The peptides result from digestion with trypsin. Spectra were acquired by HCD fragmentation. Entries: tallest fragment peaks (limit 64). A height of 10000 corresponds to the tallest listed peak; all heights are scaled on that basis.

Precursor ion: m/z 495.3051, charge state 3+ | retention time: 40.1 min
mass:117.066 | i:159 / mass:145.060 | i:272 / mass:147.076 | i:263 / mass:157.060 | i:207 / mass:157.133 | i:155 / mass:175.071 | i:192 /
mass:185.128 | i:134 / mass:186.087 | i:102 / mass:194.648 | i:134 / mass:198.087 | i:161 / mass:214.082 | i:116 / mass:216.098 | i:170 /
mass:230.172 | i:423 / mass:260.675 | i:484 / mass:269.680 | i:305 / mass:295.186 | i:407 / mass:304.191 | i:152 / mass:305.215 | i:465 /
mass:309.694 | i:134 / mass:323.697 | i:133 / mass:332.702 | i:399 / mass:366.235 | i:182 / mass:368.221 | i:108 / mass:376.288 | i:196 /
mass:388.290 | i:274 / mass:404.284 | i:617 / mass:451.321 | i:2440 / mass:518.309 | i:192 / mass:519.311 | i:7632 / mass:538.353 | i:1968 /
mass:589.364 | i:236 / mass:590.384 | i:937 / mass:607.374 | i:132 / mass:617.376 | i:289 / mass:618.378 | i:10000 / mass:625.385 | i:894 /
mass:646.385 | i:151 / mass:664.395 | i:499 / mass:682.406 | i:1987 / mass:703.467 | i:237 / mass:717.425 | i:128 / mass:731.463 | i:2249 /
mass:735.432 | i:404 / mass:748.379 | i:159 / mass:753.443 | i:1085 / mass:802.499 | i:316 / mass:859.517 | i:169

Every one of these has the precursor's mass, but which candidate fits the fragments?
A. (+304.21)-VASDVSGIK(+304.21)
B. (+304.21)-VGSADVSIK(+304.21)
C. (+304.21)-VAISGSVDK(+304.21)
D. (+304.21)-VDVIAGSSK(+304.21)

D, i.e. (+304.21)-VDVIAGSSK(+304.21). b and y ions matched to peaks: 2 for A, 2 for B, 2 for C and 12 for D.

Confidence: confident
Peak labels: b3 (618.38) | b2 (519.31) | y1 (451.32) | b4 (731.46) | y4 (682.41) | y2 (538.35) | y5 (753.44) | a3 (590.38) | y3 (625.39) | b1 (404.28) | y4-H2O (664.40) | y2-H2O(2+) (260.68) | tag ion (305.22) | y5-H2O (735.43) | y4-H2O(2+) (332.70) | b5 (802.50) | y2(2+) (269.68) | int GS (145.06) | int SS-CO (147.08) | a4 (703.47) | int SS-H2O (157.06) | a1 (376.29) | int SS (175.07) | int AGS (216.10) | b6 (859.52) | int AGS-H2O (198.09) | int GS-CO (117.07) | int IA-CO (157.13) | y3-H2O(2+) (304.19) | int IA (185.13) | y3-H2O (607.37) | y5-H2O(2+) (368.22)